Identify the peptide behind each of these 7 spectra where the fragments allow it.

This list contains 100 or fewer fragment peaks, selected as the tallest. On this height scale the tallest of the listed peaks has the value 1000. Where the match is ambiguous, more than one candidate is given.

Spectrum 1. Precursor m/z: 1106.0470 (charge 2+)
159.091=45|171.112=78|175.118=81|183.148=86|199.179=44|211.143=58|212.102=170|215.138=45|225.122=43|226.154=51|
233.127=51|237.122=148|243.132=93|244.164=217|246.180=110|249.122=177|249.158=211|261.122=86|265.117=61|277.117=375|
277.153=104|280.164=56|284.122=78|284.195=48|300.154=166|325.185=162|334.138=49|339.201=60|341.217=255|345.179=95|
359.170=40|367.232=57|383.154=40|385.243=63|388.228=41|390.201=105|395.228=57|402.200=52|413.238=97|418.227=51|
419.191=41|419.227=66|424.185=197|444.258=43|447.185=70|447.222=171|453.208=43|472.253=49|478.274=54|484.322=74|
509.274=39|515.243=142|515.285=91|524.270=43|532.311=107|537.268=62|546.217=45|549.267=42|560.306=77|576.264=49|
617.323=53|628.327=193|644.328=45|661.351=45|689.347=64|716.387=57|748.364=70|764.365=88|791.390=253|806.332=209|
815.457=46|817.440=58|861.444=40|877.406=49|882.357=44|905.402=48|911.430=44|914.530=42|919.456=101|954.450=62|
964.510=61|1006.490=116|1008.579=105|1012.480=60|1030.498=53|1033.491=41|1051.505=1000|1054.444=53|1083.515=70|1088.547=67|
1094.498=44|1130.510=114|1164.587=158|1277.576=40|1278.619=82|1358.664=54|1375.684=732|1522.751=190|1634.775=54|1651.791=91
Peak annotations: y2 = 246.18; y4 = 418.23; y5 = 515.24; y6 = 628.33; y7 = 791.39; y8 = 954.45; y9 = 1051.51; y10 = 1164.59; y12 = 1375.68; y13 = 1522.75; y14 = 1651.79; b2 = 277.12; b3 = 390.20; b4 = 447.22; b5 = 560.31; b6 = 689.35; y9-H2O = 1033.49; y12-NH3 = 1358.66; y14-NH3 = 1634.78; a2 = 249.12; a4 = 419.23; a5 = 532.31; a6 = 661.35; int. LG = 171.11; int. LP-CO = 183.15; int. LP = 211.14; int. PN = 212.10; int. EL-CO = 215.14; int. EL-H2O = 225.12; int. PY-CO = 233.13; int. EL = 243.13; int. YI-CO = 249.16; int. PY = 261.12; int. YI = 277.15; int. LGL = 284.20; int. ELG = 300.15; int. PNL = 325.19; int. FPN = 359.17; int. ID(-18.01)GD = 383.15; int. ELGL = 413.24; int. PYY = 424.19; int. FPNL = 472.25; int. LPYY = 537.27; int. PNLPYY = 748.36
Shortlist:
  FELGLEFPNLPYYID(-18.01)GDVK, probable
Mods: dehydration on D15

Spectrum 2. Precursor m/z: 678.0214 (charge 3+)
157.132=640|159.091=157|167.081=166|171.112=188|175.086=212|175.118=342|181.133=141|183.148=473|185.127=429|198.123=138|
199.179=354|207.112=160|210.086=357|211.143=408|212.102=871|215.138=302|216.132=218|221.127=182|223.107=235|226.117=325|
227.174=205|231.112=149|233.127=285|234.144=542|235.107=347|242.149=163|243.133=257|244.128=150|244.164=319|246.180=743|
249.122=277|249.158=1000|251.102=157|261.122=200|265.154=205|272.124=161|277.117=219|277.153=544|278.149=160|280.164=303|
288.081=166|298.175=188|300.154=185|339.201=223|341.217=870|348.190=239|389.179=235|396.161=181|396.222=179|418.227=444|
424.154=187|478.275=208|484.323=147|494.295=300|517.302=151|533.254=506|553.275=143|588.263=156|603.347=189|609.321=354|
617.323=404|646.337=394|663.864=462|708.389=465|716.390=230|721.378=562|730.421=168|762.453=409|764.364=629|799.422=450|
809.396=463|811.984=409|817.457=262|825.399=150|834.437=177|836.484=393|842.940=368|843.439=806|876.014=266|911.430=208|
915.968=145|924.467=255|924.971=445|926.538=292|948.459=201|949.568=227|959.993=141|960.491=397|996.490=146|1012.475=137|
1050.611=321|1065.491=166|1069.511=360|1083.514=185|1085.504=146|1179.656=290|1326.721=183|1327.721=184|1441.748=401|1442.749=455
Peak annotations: y2 = 234.14; y4 = 494.30; y5 = 609.32; y6 = 708.39; y7 = 836.48; y8 = 949.57; y9 = 1050.61; y10 = 1179.66; y11 = 1326.72; y11++ = 663.86; y12 = 1441.75; y12++ = 721.38; y13++ = 799.42; y14++ = 842.94; y15++ = 924.47; y16++ = 959.99; b2 = 185.13; b3 = 348.19; y2-H2O = 216.13; y9-NH3++ = 517.30; b9-H2O = 1065.49; a2 = 157.13; y15++ iso1 = 924.97; y11 iso1 = 1327.72; y12 iso1 = 1442.75
Shortlist:
  IAYSK(+27.99)DFETLKVDFLSK, probable
Mods: formylation on K5

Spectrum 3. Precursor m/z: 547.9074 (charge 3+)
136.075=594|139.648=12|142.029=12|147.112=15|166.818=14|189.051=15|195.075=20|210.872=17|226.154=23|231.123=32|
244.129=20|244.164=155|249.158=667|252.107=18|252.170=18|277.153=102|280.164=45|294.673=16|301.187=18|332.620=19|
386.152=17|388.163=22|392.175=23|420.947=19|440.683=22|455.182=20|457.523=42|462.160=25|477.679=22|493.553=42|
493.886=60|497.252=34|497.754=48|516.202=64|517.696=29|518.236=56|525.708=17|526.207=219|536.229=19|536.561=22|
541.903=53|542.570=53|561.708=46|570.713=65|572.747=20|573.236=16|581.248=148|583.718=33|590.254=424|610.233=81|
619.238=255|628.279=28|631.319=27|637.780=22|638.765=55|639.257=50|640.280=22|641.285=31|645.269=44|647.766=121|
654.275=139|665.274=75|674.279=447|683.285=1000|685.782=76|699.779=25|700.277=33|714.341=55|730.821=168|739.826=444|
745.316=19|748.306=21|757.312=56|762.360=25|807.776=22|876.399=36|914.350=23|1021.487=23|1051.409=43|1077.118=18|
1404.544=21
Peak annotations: -
Shortlist: unidentified

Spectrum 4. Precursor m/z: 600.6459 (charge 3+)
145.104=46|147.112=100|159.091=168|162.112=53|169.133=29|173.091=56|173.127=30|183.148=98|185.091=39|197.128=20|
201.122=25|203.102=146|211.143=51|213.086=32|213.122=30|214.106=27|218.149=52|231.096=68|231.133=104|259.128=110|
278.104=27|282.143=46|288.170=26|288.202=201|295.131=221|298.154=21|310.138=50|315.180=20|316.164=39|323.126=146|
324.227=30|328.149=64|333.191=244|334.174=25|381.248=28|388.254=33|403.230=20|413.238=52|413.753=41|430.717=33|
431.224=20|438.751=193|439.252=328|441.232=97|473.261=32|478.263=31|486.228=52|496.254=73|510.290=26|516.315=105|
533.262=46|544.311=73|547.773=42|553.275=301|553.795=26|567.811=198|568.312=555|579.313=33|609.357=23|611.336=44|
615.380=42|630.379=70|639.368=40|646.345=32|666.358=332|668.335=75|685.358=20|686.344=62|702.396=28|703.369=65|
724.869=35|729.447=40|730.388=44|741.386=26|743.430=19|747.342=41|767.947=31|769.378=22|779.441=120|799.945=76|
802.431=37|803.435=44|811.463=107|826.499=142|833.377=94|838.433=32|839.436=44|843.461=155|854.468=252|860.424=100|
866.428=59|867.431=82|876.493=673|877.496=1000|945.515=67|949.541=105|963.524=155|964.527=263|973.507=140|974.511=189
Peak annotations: y2 = 288.20; y3 = 403.23; y4 = 516.32; y5 = 615.38; y8 = 854.47; b4 = 486.23; b6 = 686.34; b7 = 833.38; y9-H2O = 949.54; b6-H2O = 668.34; b7-CH4SO = 769.38; parent-CH4SO+++ = 579.31
Shortlist:
  ERAEISM(+15.99)LE(-18.01)GAVLDIR, possible

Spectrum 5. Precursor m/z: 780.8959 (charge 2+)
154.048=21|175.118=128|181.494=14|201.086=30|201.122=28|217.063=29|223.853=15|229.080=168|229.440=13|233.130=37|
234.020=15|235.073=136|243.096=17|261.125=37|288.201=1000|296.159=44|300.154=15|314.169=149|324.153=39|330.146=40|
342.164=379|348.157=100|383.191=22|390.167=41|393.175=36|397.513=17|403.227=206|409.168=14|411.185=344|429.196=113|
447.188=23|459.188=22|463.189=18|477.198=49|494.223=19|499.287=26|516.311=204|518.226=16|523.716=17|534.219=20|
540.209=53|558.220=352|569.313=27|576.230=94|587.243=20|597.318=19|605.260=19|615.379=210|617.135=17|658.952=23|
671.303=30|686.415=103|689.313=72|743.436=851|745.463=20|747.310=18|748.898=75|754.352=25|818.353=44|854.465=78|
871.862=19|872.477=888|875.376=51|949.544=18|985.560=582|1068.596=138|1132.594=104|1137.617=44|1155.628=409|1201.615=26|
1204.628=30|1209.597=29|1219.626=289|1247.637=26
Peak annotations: y1 = 175.12; y2 = 288.20; y3 = 403.23; y4 = 516.31; y5 = 615.38; y6 = 686.42; y7 = 743.44; y8 = 872.48; y9 = 985.56; y10 = 1132.59; y11 = 1219.63; b2 = 229.08; b3 = 342.16; b4 = 429.20; b5 = 576.23; b6 = 689.31; b7 = 818.35; b8 = 875.38; y4-NH3 = 499.29; y8-H2O = 854.47; y10-CH4SO = 1068.60; y11-CH4SO = 1155.63; y11-H2O = 1201.62; b3-H2O = 324.15; b4-H2O = 411.19; b5-H2O = 558.22; b6-H2O = 671.30; b7-CH4SO = 754.35; b12-CH4SO = 1209.60; a2 = 201.09; a3 = 314.17; parent-CH4SO++ = 748.90; int. IS = 201.12; int. SM(+15.99)-H2O = 217.06; int. M(+15.99)L-CO = 233.13; int. SM(+15.99) = 235.07; int. M(+15.99)L = 261.13; int. LEG = 300.15; int. ISM(+15.99)-H2O = 330.15; int. ISM(+15.99) = 348.16; int. M(+15.99)LE = 390.17; int. M(+15.99)LEG = 447.19; int. EISM(+15.99) = 477.20
Shortlist:
  (+27.99)-AEISM(+15.99)LEGAVLDIR, probable
Mods: formylation on the N-terminus and oxidation on M5

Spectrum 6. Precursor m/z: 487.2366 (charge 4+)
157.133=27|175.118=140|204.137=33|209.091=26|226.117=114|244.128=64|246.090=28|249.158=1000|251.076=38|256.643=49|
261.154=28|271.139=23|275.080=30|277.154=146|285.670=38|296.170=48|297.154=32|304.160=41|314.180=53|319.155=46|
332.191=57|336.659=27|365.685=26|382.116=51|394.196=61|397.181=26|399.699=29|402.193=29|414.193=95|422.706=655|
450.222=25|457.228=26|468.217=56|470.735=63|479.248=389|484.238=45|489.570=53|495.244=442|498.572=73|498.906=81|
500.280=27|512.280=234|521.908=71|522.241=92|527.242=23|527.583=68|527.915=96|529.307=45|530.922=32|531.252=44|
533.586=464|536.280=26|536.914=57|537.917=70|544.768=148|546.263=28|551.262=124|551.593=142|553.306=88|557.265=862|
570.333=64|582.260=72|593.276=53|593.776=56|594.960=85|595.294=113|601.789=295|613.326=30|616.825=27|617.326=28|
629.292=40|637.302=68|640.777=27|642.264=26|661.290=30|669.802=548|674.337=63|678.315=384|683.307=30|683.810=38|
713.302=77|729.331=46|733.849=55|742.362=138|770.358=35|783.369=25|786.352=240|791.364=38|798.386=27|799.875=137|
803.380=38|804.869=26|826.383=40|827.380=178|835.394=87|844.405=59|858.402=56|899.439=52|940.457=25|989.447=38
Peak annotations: y1 = 175.12; y2 = 304.16; y4 = 529.31; y7 = 803.38; y7++ = 402.19; y11++ = 678.32; y12++ = 742.36; y12+++ = 495.24; y13++ = 799.88; y13+++ = 533.59; y14++ = 835.39; y14+++ = 557.27; y15+++ = 594.96; b2 = 277.15; b7 = 899.44; b7++ = 450.22; y4-NH3 = 512.28; y4-NH3++ = 256.64; y5-NH3++ = 336.66; y6-NH3 = 729.33; y7-NH3 = 786.35; y11-NH3++ = 669.80; y12-NH3++ = 733.85; y13-NH3++ = 791.36; y14-H2O++ = 826.38; a2 = 249.16; int. DK = 244.13; int. NM = 246.09; int. GGC(+57.02) = 275.08; y15+++ iso1 = 595.29
Shortlist:
  YIADKH(+57.02)NMLGGC(+57.02)PKER, likely
  YIADK(+57.02)HNMLGGC(+57.02)PKER, unlikely

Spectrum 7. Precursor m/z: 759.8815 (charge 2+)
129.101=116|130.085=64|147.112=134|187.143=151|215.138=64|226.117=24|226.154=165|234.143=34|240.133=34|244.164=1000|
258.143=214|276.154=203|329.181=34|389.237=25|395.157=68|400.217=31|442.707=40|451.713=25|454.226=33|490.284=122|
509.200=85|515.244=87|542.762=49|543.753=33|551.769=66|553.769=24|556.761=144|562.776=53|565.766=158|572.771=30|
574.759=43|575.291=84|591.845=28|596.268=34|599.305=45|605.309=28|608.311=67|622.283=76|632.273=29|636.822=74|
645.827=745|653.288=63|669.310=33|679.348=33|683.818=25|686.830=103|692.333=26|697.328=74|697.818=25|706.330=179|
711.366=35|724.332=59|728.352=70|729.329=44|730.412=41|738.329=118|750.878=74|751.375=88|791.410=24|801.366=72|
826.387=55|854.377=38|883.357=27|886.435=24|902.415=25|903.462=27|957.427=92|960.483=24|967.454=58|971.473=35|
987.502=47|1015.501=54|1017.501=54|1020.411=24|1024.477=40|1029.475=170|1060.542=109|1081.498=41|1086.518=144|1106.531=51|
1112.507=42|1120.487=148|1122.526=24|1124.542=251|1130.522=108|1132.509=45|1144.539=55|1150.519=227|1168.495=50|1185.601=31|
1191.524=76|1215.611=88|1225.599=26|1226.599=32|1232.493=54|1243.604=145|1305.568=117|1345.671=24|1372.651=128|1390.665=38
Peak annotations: y1 = 147.11; y2 = 276.15; y3 = 389.24; y4 = 490.28; y5 = 605.31; y6 = 791.41; y10++ = 645.83; b6 = 728.35; b8 = 1029.48; b8++ = 515.24; b9 = 1130.52; b9++ = 565.77; b10 = 1243.60; b11 = 1372.65; b11++ = 686.83; y1-H2O = 129.10; y1-NH3 = 130.09; y2-H2O = 258.14; y10-H2O++ = 636.82; b9-H2O = 1112.51; b9-H2O++ = 556.76; b10-H2O = 1225.60; a10 = 1215.61; parent-H2O++ = 750.88; parent-NH3++ = 751.38; b10-H2O iso1 = 1226.60
Shortlist:
  LDLRDDK(+58.01)DTIEK, likely

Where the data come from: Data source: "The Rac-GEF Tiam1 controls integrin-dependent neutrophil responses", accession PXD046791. Sample: Mus musculus. The study asks how the Rac-GEF Tiam1 controls neutrophil adhesion, migration and effector responses. Proteins binding nucleotide-free GST-Rac1-G15A were pulled down from fMLP-stimulated wild type and Tiam1 knockout mouse neutrophils and identified by mass spectrometry. Experimental condition: material: neutrophils; treatment: fMLP; bait GST-Rac1-G15A; extract: GST-Rac1-G15A pull-down, high-pH reversed-phase fractions. Digestion enzyme: trypsin. Precursors were fragmented using HCD; instrument: Orbitrap Fusion Lumos.